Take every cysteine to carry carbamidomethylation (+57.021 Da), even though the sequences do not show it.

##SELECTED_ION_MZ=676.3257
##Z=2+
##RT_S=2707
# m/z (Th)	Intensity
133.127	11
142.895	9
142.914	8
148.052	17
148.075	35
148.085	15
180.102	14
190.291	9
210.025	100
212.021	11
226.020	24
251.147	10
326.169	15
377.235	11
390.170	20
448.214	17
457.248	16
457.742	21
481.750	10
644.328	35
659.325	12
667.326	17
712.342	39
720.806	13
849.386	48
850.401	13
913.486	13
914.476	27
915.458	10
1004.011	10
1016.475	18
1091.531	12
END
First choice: LM(+15.99)ELHGEGSSSGK(+4.03) (confidence 75%)
Observed mass: 1350.637 Da
Labelled peaks:
m/z 133.127: y1-H2O
m/z 326.169: b3-CH4SO
m/z 390.170: b3
m/z 481.750: y10++
m/z 644.328: parent-CH4SO++
m/z 667.326: parent-H2O++
m/z 712.342: y8
m/z 849.386: y9
m/z 1091.531: y11

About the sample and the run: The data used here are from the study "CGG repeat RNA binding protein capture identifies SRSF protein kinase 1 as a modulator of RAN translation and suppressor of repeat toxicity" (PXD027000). Organism of origin: Homo sapiens. The sample: strain: HEK293T; material: cells; extract: FLAG pull-down of PP7-tagged RNA. Digestion enzyme: trypsin. Instrument used: Orbitrap Fusion. Fragmentation used: HCD.